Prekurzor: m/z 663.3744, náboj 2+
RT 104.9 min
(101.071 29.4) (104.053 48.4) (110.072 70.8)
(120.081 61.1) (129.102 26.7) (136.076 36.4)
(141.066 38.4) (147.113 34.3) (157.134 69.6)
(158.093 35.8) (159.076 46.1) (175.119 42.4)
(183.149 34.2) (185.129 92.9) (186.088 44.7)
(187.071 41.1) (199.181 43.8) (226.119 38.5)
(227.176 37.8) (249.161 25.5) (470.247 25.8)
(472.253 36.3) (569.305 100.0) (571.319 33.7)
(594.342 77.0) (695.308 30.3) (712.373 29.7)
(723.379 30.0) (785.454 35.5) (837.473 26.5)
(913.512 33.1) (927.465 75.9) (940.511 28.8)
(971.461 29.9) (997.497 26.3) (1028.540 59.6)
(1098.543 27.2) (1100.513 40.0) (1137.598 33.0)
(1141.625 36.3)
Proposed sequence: LALDQSLLHTSK [99%]
PTMs: none; Elemental formula: C58H100N16O19; Error: -0.6 ppm; Matched intensity: 34%; Cleavages seen: 6 of 11; Species: Gallus gallus; Order not shown by the fragments: L1-A2, S6-L8, H9-S11
Assignments:
b2: 185.129
immonium H: 110.072
a2: 157.134
y9: 1028.540
y4: 472.253
y10: 1141.625
y7: 785.454
y1: 147.113
y10++: 571.319
y8: 913.512
immonium Q: 101.071
y1-H2O: 129.102
b8-NH3: 837.473

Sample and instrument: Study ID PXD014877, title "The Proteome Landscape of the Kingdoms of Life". The sample: organism: Gallus gallus; fraction: high-pH fraction 7. Proteins were digested with trypsin. Measured on Q Exactive (HCD).